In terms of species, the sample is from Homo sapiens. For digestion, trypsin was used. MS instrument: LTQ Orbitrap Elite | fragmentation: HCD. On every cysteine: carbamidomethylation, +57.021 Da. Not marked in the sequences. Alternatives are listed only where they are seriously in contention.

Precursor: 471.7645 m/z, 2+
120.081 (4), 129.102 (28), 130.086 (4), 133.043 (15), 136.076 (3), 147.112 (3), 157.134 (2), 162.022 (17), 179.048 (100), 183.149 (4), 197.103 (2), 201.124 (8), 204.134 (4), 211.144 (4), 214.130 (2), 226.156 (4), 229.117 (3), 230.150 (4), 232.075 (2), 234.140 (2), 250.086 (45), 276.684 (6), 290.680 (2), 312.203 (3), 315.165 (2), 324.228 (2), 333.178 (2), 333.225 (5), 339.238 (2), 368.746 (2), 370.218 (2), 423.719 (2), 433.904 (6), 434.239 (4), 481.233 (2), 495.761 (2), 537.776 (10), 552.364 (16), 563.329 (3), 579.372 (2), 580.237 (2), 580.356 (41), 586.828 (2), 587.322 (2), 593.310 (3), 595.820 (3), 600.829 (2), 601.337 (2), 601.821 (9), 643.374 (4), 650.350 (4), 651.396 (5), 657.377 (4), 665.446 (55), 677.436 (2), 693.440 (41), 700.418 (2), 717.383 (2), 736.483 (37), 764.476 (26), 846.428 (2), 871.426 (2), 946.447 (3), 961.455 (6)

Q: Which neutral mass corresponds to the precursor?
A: The neutral mass is 941.514 Da, from (m/z − 1.00728) × 2.

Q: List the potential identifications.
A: GRVGPLLAC, firm

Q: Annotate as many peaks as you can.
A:
ion	m/z
imm(C(cam))	133.043
y1	179.048
int. PL-CO	183.149
b2-NH3	197.103
int. PL	211.144
b2	214.130
y2-H2O	232.075
b5²⁺	234.140
y2	250.086
b6²⁺	290.680
int. PLL	324.228
b4	370.218
a6	552.364
b6-NH3	563.329
b6	580.356
a7	665.446
b7	693.440
a8	736.483
b8	764.476

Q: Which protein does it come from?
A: Lactoperoxidase (LPO, P22079), residues 622 to 630 (not unique: other genes encoding it, 1).

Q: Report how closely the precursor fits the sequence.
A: Calculated m/z 471.7631 implies an error of +2.9 ppm.

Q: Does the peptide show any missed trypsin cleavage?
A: It contains 1, located after R2.

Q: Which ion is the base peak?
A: Identity of m/z 179.048: y1 - the last residue (C), charge 1+.